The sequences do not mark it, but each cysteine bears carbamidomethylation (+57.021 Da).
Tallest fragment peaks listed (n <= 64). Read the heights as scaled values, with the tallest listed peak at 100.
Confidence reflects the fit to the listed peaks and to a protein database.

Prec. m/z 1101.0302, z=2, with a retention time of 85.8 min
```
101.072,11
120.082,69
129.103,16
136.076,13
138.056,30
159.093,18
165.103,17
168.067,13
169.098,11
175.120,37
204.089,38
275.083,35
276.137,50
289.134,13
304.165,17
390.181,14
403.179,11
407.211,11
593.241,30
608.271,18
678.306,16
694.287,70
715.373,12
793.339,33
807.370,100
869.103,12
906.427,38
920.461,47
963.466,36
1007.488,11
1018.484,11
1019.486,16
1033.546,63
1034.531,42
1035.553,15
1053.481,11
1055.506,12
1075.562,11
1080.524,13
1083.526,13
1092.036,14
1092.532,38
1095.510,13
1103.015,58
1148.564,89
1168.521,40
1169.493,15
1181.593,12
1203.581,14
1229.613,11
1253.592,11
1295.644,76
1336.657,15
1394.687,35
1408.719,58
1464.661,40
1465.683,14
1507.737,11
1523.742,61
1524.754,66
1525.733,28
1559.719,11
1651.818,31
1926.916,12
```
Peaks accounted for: 175.120 -> y1 +R, 304.165 -> y2 +E, 593.241 -> y4 +CE, 694.287 -> y5 +T, 807.370 -> y6 +L, 920.461 -> y7 +I, 1033.546 -> y8 +L, 1148.564 -> y9 +D, 1295.644 -> y10 +F, 1408.719 -> y11 +L, 1523.742 -> y12 +D, 1651.818 -> y13 +K, 963.466 -> y15²⁺ +NC, 276.137 -> b2 +FQ, 390.181 -> b3 +N, 678.306 -> b5 +CK, 793.339 -> b6 +D, 906.427 -> b7 +L, 1053.481 -> b8 +F, 1168.521 -> b9 +D, 1394.687 -> b11 +LI, 1018.484 -> y16-H2O²⁺, 1092.036 -> precursor-H2O²⁺, 1092.532 -> precursor-NH3²⁺, 275.083 -> int NC, 289.134 -> int CK, 403.179 -> int NCK, 101.072 -> imm Q, 120.082 -> imm F, 1524.754 -> y12 M+1
ID: FQNCKDLFDLILTCEER
Reliability: 0.99
Molecular formula: C95H149N25O31S2
Precursor error: +7.5 ppm
Share of listed intensity explained: 67%
Bond coverage: 14 of 16
Organism: Homo sapiens
Residues the ladder does not order: F1-Q2, C14-E15

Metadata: The specimen is from Homo sapiens. Digestion of the proteins employed trypsin. Fragmentation type: HCD.